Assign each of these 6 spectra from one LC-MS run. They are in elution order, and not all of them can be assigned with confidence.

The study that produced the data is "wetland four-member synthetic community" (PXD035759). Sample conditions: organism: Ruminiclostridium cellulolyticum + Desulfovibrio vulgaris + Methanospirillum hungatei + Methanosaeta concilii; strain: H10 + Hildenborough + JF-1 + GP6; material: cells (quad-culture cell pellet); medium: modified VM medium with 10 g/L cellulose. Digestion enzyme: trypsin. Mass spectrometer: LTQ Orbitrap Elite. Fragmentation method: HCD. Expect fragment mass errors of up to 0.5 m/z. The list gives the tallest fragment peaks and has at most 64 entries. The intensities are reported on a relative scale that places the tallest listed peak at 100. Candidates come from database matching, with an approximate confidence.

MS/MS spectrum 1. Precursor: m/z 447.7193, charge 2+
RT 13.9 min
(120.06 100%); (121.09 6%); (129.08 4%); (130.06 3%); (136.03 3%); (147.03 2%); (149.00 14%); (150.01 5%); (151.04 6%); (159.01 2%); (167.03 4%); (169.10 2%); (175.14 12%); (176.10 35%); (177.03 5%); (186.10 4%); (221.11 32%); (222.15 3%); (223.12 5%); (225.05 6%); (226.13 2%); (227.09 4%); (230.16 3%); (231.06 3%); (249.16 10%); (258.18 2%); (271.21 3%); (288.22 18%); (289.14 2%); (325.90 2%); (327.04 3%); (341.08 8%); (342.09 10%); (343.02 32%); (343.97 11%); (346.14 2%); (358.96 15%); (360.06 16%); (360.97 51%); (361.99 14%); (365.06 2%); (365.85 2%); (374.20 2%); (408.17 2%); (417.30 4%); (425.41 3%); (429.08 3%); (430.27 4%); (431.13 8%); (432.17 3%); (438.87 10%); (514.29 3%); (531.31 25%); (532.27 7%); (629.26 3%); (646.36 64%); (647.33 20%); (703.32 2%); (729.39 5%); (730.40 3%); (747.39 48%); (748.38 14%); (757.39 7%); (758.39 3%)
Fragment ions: y5 (646.36), y6 (747.39), a2 (221.11), y4 (531.31), y5 M+1 (647.33), y2 (288.22), y6 M+1 (748.38), y1 (175.14), b2 (249.16), precursor-H2O++ (438.87), y4 M+1 (532.27), y6-H2O (729.39), y3 (417.30), y2-NH3 (271.21), y5-NH3 (629.26), y4-NH3 (514.29), b2-H2O (231.06), b3-H2O (346.14), b6-NH3 (703.32)
Potential peptides:
1. FTDNEIR: 0.99
Chemical formula: C38H59N11O14

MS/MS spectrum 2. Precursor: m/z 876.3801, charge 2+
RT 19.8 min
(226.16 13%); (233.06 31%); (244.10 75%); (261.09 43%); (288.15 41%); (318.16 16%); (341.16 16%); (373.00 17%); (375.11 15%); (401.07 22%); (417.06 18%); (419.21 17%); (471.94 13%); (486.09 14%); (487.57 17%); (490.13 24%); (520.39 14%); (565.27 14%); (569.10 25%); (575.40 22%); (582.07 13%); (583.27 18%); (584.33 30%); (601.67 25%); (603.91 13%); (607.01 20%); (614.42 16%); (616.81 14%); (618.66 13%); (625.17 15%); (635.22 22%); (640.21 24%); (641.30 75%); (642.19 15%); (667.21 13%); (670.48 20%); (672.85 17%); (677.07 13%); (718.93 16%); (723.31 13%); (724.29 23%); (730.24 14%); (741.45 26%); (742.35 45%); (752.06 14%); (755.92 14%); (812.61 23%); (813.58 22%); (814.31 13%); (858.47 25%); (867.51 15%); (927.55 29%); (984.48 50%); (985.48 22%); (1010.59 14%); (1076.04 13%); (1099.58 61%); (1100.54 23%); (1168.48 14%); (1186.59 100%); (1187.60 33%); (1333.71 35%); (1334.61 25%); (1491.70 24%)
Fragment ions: y13 (1186.59), y2 (244.10), y7 (641.30), y12 (1099.58), y11 (984.48), y8 (742.35), b2 (261.09), y14 (1333.71), y13 M+1 (1187.60), a2 (233.06), y6 (584.33), y10 (927.55), y14 M+1 (1334.61), y16 (1491.70), y12 M+1 (1100.54), b6-H2O (635.22), y11 M+1 (985.48), b4 (419.21), b3 (318.16), precursor-H2O++ (867.51), y7 M+1 (642.19), b12 (1168.48), y2-H2O (226.16)
Potential peptides:
1. MEGTFSDGNATGPGGQ[+0.9840]PK: 0.75
2. MEGTFSDGN[+0.9840]ATGPGGQPK: 0.20

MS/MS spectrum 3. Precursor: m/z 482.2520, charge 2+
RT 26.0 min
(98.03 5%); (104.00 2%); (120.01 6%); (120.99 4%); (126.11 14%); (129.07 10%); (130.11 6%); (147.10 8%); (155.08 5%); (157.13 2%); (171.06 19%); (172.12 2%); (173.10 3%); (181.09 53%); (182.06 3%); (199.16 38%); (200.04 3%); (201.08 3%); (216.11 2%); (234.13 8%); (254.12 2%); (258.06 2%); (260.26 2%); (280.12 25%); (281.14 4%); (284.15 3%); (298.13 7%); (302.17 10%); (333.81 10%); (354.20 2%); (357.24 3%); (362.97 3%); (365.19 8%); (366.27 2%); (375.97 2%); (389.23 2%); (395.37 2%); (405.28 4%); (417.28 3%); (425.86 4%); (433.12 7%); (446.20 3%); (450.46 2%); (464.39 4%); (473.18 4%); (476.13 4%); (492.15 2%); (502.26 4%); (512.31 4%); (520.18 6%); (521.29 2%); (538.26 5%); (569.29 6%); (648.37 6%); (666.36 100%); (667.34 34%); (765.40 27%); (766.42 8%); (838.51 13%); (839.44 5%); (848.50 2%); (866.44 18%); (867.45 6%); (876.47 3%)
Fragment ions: y6 (666.36), b2-H2O (181.09), b2 (199.16), y6 M+1 (667.34), y7 (765.40), b3-H2O (280.12), a2 (171.06), y8 (866.44), y6++ (333.81), y1-H2O (129.07), y2 (234.13), y1 (147.10), y3 (365.19), y7 M+1 (766.42), b3 (298.13), y6-H2O (648.37), y5 (569.29), immonium F (120.01), y8 M+1 (867.45), y4 (512.31), y8-H2O (848.50), y3 M+1 (366.27), immonium M (104.00), b4 (395.37), y2-H2O (216.11)
Potential peptides:
1. PTVPGFMSK: 0.99
Chemical formula: C44H70N10O12S

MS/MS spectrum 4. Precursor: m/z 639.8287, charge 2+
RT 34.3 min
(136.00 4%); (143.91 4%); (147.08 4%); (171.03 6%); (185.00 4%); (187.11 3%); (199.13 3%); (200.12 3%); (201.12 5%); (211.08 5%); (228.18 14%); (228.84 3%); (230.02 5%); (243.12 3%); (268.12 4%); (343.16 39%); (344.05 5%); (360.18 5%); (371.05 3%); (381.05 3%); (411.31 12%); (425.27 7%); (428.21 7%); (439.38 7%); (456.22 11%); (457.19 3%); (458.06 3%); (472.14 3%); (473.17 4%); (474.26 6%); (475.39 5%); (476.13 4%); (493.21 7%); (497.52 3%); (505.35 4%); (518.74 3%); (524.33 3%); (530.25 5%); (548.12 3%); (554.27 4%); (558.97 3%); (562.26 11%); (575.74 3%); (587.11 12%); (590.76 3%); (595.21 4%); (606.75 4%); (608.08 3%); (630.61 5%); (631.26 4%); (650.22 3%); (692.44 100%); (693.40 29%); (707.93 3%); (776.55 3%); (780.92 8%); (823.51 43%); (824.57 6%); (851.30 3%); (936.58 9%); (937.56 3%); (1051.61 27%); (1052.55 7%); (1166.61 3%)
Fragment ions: y6 (692.44), y7 (823.51), b3 (343.16), y6 M+1 (693.40), y9 (1051.61), b2 (228.18), b4 (456.22), y8 (936.58), y9 M+1 (1052.55), a4 (428.21), y3 (425.27), b4-NH3 (439.38), y7 M+1 (824.57), b2-NH3 (211.08), y4 (524.33), b4 M+1 (457.19), y8 M+1 (937.56)
Potential peptides:
1. LNDLMPAVYSR: 0.99
Chemical formula: C56H91N15O17S

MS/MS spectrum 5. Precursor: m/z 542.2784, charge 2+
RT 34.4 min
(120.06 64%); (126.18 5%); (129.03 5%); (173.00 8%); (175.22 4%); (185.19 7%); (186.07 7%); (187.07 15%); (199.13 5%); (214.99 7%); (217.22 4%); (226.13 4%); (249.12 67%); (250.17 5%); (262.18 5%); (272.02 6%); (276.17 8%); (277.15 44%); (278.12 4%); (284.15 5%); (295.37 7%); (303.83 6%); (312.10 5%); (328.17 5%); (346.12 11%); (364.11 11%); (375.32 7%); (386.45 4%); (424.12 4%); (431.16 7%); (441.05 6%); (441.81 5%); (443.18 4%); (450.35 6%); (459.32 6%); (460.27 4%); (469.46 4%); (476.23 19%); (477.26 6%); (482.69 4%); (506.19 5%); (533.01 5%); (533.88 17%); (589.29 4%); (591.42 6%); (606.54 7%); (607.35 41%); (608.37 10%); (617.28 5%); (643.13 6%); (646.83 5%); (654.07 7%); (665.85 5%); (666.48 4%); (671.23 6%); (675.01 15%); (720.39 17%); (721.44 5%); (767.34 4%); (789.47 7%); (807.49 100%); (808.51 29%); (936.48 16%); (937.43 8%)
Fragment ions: y7 (807.49), a2 (249.12), b2 (277.15), y5 (607.35), y7 M+1 (808.51), y4 (476.23), y6 (720.39), y8 (936.48), b3-H2O (346.12), b3 (364.11), y8 M+1 (937.43), y7-H2O (789.47), y3 (375.32), b4 (477.26), y6 M+1 (721.44), y2 (262.18), y5-H2O (589.29), y1 (175.22)
Potential peptides:
1. FESIMTLSR: 0.99
Chemical formula: C47H78N12O15S

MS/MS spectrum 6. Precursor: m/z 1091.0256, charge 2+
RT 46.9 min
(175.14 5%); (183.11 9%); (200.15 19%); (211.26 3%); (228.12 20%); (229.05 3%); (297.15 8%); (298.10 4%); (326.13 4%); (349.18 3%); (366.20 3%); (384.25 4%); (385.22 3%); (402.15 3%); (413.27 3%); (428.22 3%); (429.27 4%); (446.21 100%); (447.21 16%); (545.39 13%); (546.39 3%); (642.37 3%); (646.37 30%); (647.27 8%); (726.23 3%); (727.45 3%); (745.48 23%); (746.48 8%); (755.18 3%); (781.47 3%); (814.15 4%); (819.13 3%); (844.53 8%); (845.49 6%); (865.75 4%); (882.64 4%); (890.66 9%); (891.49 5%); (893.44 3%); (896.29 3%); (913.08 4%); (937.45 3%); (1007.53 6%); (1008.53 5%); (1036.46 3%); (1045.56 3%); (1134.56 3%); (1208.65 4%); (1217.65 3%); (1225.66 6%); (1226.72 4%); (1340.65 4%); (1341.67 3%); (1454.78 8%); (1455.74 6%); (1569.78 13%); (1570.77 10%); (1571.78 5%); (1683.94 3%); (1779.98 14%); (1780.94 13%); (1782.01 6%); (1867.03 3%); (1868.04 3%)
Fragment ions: y4 (446.21), y6 (646.37), y7 (745.48), b2 (228.12), a2 (200.15), y4 M+1 (447.21), y15 (1779.98), y5 (545.39), y13 (1569.78), y15 M+1 (1780.94), y13 M+1 (1570.77), y15++ (890.66), y8 (844.53), y12 (1454.78), y7 M+1 (746.48), b3-H2O (297.15), y6 M+1 (647.27), y12 M+1 (1455.74), y9 (1007.53), y10 (1225.66), y1 (175.14), y9 M+1 (1008.53), y4-NH3 (429.27), y10 M+1 (1226.72), y11 (1340.65), y10-NH3 (1208.65), b4-H2O (384.25), y3 (349.18), y16 M+1 (1868.04), b2-NH3 (211.26), y5 M+1 (546.39), y4-H2O (428.22), y11 M+1 (1341.67), b4 (402.15), y16 (1867.03)
Potential peptides:
1. NLSSPIDNDW[+31.9898]YVVTVPSSR: 0.90
Chemical formula: C95H145N25O34